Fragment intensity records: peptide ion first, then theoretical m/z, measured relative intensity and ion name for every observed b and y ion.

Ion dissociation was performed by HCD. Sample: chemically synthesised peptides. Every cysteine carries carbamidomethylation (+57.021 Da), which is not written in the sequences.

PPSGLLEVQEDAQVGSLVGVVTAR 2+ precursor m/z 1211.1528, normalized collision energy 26
175.119: 341 (y1)
282.145: 113 (b3)
347.204: 324 (y3)
446.272: 405 (y4)
452.250: 417 (b5)
565.334: 423 (b6)
602.362: 734 (y6)
694.377: 720 (b7)
701.430: 193 (y7)
793.445: 656 (b8)
921.504: 145 (b9)
958.568: 900 (y10)
1050.547: 310 (b10)
1057.636: 437 (y11)
1162.626: 584 (y23^2)
1165.573: 999 (b11)
1185.695: 327 (y12)
1256.732: 950 (y13)
1371.759: 488 (y14)
1463.738: 352 (b14)
1500.802: 358 (y15)
1628.860: 574 (y16)
1727.929: 467 (y17)
1819.944: 147 (b18)
1856.971: 187 (y18)

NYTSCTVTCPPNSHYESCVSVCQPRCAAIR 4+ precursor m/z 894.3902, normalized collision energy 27
175.119: 39 (y1)
278.114: 356 (b2)
379.161: 193 (b3)
826.340: 59 (b7)
830.047: 999 (y21^3)
832.395: 83 (y14^2)
883.391: 305 (y22^3)
896.916: 54 (y15^2)
917.074: 517 (y23^3)
950.096: 229 (y24^3)
978.448: 63 (y16^2)
983.779: 241 (y25^3)
1037.122: 198 (y26^3)
1046.977: 48 (y17^2)
1066.133: 326 (y27^3)
1099.816: 215 (y28^3)
1196.041: 98 (y20^2)
1244.568: 539 (y21^2)
1317.651: 46 (y11)
1324.583: 187 (y22^2)
1375.107: 75 (y23^2)
1424.641: 57 (y24^2)

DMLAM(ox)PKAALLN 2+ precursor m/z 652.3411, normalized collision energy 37
133.061: 999 (y1)
246.145: 243 (y2)
247.075: 583 (b2)
360.159: 350 (b3)
431.196: 272 (b4)
578.231: 88 (b5)
586.314: 64 (b11^2)
726.451: 181 (y7)
803.379: 11 (b7)
873.486: 39 (y8)
874.416: 67 (b8)
944.523: 23 (y9)
945.453: 165 (b9)
1058.537: 94 (b10)

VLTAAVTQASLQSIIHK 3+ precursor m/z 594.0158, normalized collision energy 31
147.113: 418 (y1)
213.160: 971 (b2)
284.172: 386 (y2)
314.207: 167 (b3)
397.256: 200 (y3)
419.761: 53 (y7^2)
456.282: 97 (b5)
510.340: 59 (y4)
562.825: 201 (y10^2)
597.372: 349 (y5)
613.349: 603 (y11^2)
662.883: 378 (y12^2)
698.401: 561 (y13^2)
725.430: 353 (y6)
733.920: 366 (y14^2)
784.444: 999 (y15^2)
784.456: 999 (b8)
838.515: 232 (y7)
925.547: 550 (y8)
942.525: 87 (b10)
996.584: 534 (y9)
1124.642: 219 (y10)
1225.690: 523 (y11)
1324.758: 70 (y12)

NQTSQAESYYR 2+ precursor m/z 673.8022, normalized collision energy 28
175.119: 70 (y1)
243.109: 624 (b2)
338.182: 92 (y2)
344.156: 129 (b3)
431.188: 27 (b4)
458.712: 9 (y7^2)
501.246: 78 (y3)
502.228: 12 (y8^2)
552.751: 4 (y9^2)
559.247: 13 (b5)
588.278: 260 (y4)
616.781: 21 (y10^2)
630.284: 27 (b6)
717.320: 269 (y5)
759.327: 5 (b7)
788.357: 449 (y6)
916.416: 257 (y7)
1003.448: 661 (y8)
1104.496: 999 (y9)